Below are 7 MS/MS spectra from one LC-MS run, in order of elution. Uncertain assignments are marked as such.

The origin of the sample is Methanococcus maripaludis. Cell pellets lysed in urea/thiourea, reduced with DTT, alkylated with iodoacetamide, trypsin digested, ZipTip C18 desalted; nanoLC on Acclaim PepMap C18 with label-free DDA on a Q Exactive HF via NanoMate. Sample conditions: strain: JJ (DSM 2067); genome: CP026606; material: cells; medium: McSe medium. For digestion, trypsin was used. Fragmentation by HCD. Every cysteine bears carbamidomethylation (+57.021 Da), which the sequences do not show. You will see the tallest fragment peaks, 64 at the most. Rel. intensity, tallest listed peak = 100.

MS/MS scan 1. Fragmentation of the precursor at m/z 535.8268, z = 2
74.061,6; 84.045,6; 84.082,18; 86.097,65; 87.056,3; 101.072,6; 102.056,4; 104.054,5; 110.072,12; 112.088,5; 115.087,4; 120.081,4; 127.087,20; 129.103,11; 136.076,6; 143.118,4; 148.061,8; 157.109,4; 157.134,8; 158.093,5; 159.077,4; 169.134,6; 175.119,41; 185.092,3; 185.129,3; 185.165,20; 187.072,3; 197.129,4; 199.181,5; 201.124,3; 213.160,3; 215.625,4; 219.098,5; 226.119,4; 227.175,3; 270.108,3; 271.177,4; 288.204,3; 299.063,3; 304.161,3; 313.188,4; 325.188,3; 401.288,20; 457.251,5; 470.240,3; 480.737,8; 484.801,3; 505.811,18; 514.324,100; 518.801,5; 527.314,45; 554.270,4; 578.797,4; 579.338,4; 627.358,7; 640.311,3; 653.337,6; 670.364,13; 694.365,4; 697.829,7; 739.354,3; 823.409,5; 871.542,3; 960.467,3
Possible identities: no peptide assigned

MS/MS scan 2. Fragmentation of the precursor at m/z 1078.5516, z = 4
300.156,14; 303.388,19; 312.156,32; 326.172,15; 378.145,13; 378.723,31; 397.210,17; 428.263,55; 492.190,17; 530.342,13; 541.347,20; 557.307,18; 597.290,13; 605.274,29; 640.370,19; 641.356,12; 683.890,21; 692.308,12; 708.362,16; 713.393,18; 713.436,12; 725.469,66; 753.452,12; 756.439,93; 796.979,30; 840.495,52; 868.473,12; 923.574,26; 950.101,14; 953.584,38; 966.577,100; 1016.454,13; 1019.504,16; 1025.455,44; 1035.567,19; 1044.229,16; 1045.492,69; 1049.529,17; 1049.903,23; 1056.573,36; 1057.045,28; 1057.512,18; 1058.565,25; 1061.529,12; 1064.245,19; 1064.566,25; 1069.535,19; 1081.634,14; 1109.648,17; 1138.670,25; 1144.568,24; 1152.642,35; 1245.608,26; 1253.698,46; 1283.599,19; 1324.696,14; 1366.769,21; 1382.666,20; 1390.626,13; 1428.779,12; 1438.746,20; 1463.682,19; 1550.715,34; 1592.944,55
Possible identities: unassigned

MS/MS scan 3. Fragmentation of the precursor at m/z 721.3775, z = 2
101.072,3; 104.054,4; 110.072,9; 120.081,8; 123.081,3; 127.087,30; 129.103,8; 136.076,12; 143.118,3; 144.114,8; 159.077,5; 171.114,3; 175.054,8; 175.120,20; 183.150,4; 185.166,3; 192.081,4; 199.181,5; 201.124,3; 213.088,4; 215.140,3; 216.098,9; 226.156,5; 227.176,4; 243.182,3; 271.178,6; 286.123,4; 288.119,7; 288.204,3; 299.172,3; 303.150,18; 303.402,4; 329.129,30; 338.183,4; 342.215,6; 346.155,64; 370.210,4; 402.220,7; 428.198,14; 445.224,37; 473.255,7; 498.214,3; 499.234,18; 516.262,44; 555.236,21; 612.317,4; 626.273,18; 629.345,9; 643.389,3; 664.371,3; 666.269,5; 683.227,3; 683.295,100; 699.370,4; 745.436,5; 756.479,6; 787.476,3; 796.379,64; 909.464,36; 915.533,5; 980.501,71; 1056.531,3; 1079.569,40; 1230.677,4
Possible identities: not identified

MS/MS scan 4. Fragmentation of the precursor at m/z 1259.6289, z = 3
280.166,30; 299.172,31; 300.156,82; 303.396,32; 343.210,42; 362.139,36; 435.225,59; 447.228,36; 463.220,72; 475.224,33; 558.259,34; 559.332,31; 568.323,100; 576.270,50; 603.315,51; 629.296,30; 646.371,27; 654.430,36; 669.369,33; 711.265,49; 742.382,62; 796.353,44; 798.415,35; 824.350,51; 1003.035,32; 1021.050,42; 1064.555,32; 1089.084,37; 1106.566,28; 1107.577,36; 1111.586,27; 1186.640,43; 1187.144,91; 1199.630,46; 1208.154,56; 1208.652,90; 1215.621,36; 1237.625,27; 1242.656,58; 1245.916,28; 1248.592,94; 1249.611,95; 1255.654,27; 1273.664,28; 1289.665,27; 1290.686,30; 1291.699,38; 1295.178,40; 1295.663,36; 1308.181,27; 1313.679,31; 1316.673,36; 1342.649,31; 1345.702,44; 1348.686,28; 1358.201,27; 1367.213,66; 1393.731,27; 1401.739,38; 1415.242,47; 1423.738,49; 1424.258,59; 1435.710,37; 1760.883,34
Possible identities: unassigned

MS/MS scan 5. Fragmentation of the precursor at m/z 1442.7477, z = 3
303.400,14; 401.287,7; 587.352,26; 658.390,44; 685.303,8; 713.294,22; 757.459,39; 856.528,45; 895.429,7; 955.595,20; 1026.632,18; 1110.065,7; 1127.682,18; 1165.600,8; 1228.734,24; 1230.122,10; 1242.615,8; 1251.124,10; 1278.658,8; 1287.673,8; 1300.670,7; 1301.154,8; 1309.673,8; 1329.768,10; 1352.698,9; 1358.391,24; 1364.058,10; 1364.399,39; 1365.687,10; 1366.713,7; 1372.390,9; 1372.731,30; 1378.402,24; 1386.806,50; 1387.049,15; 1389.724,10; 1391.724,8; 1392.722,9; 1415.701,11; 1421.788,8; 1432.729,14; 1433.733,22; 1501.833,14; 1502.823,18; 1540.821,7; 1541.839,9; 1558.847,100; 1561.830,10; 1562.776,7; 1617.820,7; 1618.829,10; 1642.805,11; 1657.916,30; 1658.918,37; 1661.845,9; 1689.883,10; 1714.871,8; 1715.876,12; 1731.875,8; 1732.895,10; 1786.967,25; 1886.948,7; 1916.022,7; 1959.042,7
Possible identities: no confident match

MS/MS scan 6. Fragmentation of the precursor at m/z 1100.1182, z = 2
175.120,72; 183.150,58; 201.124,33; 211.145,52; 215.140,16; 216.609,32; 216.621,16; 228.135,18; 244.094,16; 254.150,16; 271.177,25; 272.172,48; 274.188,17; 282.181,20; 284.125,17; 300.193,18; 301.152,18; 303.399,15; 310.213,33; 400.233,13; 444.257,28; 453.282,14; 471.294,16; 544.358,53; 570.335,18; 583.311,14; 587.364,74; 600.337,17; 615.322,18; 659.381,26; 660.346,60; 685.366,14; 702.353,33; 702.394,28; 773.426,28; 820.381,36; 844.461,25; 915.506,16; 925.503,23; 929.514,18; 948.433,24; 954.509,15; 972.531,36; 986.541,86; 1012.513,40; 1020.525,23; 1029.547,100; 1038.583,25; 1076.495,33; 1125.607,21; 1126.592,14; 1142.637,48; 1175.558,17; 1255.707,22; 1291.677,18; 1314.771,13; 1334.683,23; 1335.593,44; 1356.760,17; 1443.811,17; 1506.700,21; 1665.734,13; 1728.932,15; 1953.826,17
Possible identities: unassigned

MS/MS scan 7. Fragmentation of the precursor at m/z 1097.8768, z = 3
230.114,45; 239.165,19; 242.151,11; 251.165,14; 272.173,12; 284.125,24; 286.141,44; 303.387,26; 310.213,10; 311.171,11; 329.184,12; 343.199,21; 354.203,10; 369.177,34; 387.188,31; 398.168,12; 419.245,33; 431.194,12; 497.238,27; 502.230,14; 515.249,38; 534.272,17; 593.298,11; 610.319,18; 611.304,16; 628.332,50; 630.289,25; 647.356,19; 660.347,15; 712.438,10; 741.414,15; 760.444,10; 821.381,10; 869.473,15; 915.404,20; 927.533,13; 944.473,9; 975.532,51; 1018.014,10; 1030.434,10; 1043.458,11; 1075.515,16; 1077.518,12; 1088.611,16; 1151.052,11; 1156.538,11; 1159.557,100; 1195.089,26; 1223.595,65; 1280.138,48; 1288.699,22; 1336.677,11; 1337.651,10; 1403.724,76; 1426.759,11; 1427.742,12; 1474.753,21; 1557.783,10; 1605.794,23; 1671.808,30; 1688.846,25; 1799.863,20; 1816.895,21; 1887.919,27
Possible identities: no confident match